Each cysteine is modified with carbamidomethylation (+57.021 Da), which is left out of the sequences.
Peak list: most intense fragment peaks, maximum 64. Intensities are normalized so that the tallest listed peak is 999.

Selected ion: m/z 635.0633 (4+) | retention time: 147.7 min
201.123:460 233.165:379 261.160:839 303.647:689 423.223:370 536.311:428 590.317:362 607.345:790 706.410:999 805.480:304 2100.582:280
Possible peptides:
1. FLLDTPQQDGGQWDMVVALFEK 90%
Elemental formula: C116H173N27O35S
Calculated monoisotopic mass: 2536.2308 Da
Mass error: -2.6 ppm
Bonds covered: 7 of 21
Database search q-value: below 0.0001
Measured neutral mass: 2536.224 Da
Peak assignments: 423.223: y3; 536.311: y4; 607.345: y5; 706.410: y6; 805.480: y7; 261.160: b2; 590.317: b5; 233.165: a2

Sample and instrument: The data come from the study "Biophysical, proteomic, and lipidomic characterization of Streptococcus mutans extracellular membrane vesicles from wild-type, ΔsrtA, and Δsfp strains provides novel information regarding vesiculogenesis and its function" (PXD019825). The analysed material came from Streptococcus mutans serotype C. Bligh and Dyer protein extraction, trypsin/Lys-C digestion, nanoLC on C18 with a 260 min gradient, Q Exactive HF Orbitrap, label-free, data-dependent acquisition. Conditions of this sample: material: cytoplasmic membrane; medium: Terleckyj defined medium; genotype: srtA deletion. Digestion enzyme: trypsin. Measurements were performed with Q Exactive HF as the instrument.